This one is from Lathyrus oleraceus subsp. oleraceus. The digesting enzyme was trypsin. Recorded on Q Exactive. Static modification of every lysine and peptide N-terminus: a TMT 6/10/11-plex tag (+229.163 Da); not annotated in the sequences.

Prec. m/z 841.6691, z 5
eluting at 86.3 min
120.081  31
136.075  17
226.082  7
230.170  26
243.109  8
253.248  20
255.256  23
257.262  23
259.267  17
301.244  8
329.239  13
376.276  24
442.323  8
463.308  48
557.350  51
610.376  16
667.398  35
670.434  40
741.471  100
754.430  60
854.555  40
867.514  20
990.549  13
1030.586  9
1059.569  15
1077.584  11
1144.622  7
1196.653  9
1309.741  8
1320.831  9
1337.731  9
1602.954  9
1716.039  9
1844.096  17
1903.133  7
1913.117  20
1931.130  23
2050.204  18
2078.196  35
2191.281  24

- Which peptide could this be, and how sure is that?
  1. VLDLAIPVNRPGQLQSFLLSGNQNQQNYLSGFSK: 0.99

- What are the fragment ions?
  120.08 → F immonium
136.08 → Y immonium
230.17 → cleaved tag
243.11 → int. NQ
301.24 → a1
329.24 → b1
376.28 → y1
442.32 → b2
463.31 → y2
557.35 → b3
610.38 → y3
667.40 → y4
670.43 → b4
741.47 → b5
754.43 → y5
854.56 → b6
867.51 → y6
1030.59 → y7
1144.62 → y8
1320.83 → b10
1602.95 → b13
1716.04 → b14
1844.10 → b15
1903.13 → a16
1913.12 → b16-H2O
1931.13 → b16
2050.20 → a17
2078.20 → b17
2191.28 → b18

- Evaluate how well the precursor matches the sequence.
  The mass error is +5.8 ppm, as the calculated m/z is 841.6642.

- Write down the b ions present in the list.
  b1, b2, b3, b4, b5, b6, b10, b13, b14, b15, b16, b17 and b18.

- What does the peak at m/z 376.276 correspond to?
  m/z: 376.276 | Ion: y1 | Description: the last residue (K), charge 1+

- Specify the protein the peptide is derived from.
  Vicilin (P13918, Pisum sativum), residues 146 to 179 (shared; other genes: 1).